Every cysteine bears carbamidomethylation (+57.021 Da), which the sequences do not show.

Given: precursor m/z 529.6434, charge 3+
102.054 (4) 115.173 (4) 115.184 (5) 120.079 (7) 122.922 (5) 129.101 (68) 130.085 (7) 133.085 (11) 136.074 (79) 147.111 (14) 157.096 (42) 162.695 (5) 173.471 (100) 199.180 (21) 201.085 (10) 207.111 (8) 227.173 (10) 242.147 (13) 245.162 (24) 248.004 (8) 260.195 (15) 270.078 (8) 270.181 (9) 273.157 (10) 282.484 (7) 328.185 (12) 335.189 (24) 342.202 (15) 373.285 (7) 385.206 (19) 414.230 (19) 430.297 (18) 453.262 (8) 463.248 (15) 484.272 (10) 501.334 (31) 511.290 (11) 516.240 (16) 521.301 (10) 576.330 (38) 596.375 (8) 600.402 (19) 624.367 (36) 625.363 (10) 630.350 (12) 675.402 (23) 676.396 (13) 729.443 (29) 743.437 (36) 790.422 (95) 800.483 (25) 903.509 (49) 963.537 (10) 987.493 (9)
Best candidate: (+43.01)-KLEPIYAEVAGLLK
Probability correct: 80%
Competing matches: something unlisted, probability 20%
Observed mass: 1585.908 Da
Matched peaks: 102.054 imm E, 129.101 y1-H2O, 130.085 y1-NH3, 136.074 imm Y, 147.111 y1, 242.147 internal-AGL, 260.195 y2, 373.285 y3, 385.206 b6-H2O 2+, 414.230 b3, 430.297 y4, 501.334 y5, 511.290 b4, 596.375 a5, 600.402 y6, 624.367 b5, 729.443 y7, 800.483 y8, 963.537 y9, 987.493 b8

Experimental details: Species: Labeo rohita. Sample conditions: material: intestine tissue; treatment: vehicle (PBS injection); time: 48 hours post infection. Digestion protease: trypsin. The spectra come from Orbitrap Fusion, and fragmentation was by HCD.